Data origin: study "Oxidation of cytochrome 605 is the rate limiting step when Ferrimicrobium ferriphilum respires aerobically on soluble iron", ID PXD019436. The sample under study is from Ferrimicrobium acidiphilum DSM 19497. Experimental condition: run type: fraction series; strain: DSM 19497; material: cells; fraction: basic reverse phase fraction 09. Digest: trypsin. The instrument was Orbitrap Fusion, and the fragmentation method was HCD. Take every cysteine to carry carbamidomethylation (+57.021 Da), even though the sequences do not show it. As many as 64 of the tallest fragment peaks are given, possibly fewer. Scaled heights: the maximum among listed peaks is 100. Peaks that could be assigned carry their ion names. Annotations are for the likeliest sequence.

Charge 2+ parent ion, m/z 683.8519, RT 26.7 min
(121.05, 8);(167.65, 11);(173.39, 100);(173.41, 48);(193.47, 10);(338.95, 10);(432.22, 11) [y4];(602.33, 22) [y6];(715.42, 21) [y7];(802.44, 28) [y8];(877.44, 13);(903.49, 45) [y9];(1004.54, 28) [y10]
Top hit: FGGTTTSLAVEAGR
Certainty: 90%
Close rivals: nothing close
Mods: none; Calculated mass: 1365.6888 Da; Error: +0.3 ppm; Stretches of unproven order: F1-T4, A9-V10, E11-R14